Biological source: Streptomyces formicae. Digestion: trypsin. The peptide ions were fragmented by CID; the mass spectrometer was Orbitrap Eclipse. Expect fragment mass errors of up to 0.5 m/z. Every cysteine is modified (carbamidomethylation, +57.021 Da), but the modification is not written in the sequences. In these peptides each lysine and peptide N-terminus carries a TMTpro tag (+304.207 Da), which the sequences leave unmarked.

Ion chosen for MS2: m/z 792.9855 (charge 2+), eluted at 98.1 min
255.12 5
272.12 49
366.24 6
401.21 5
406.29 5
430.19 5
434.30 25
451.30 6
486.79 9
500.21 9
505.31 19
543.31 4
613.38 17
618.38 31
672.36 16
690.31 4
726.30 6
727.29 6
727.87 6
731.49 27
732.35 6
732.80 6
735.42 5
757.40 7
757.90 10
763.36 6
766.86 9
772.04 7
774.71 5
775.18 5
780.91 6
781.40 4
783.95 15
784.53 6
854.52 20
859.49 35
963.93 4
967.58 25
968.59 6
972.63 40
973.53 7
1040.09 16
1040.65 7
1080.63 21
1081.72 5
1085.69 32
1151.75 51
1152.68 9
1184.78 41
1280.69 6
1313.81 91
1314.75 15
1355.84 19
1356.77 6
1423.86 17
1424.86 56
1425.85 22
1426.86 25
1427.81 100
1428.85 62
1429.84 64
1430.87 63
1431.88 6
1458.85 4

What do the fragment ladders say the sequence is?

The precursor's neutral mass is 1583.956 Da, given m/z 792.9855 and charge 2+.

y series (read from the C-terminus; start 19.018, water plus a proton):
y2 272.12: +253.10 = tentatively P + R, order unknown
y3 401.21: +129.09 = E
y4 500.21: +99.00 = V
y5 613.38: +113.17 = L/I
y7 854.52: +241.14 = tentatively L/I + Q, order unknown
y8 967.58: +113.06 = L/I
y9 1080.63: +113.05 = L/I
y10 1151.75: +71.12 = A
Mass difference, last y ion to MH+: 433.21 = E with the terminal +304.21

Here is the b series, read from the N-terminus and starting from a proton (1.007):
b1 434.30: +433.29 = E with the terminal +304.21
b2 505.31: +71.01 = A
b3 618.38: +113.07 = L/I
b4 731.49: +113.11 = L/I
b5 859.49: +128.00 = Q
b6 972.63: +113.14 = L/I
b7 1085.69: +113.06 = L/I
b8 1184.78: +99.09 = V
b9 1313.81: +129.03 = E
MH+ less water exceeds the last b ion by 253.14, corresponding to tentatively P + R, order unknown

What the steps support is EALLQLLVE[gap 253.10]; they leave the rest open. I and L are not distinguished.

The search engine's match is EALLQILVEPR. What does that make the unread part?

253.10 = PR (calculated 253.154)
Peptide mass: 1583.957 Da (calculated).

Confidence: 0.99
Explained peaks:
* 255.12 = y2-NH3+
* 272.12 = y2+
* 401.21 = y3+
* 406.29 = a1+
* 434.30 = b1+
* 500.21 = y4+
* 505.31 = b2+
* 613.38 = y5+
* 618.38 = b3+
* 731.49 = b4+
* 732.35 = b4+ isotope
* 783.95 = p-H2O++
* 854.52 = y7+
* 859.49 = b5+
* 967.58 = y8+
* 968.59 = y8+ isotope
* 972.63 = b6+
* 973.53 = b6+ isotope
* 1080.63 = y9+
* 1081.72 = y9+ isotope
* 1085.69 = b7+
* 1151.75 = y10+
* 1152.68 = y10+ isotope
* 1184.78 = b8+
* 1313.81 = b9+
* 1314.75 = b9+ isotope